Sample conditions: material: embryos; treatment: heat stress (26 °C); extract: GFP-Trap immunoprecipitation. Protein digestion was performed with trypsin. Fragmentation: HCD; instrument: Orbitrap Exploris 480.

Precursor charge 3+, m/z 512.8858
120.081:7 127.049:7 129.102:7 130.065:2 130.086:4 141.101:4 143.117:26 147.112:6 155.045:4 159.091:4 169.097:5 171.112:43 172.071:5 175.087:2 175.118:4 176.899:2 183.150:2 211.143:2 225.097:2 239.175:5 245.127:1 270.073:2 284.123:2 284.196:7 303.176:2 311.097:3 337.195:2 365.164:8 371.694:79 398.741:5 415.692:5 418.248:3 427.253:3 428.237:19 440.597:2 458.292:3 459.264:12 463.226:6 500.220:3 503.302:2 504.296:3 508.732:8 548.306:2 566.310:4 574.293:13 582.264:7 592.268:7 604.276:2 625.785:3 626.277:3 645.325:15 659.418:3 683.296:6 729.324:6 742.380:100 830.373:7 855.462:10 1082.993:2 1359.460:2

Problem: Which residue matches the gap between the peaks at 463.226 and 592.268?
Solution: Observed difference: 129.042. Matching residue: glutamate (E). Residue mass: 129.043.

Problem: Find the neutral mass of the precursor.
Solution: In daltons, 1535.636, from (m/z − 1.00728) × 3.

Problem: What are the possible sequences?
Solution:
  GNDSFWTHESSNR, 99%

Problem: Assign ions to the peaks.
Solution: y1 (175.118); y4 (463.226); y5 (592.268); y6 (729.324); y6(2+) (365.164); y7 (830.373); y7(2+) (415.692); y8(2+) (508.732); y9(2+) (582.264); y10(2+) (625.785); y11(2+) (683.296); b2 (172.071); y8-17(2+) (500.220); b2-17 (155.045); b3-17 (270.073); Imm-F (120.081); Imm-W (159.091)

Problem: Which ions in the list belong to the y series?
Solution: y1, y4, y5, y6, y7, y8, y9, y10 and y11.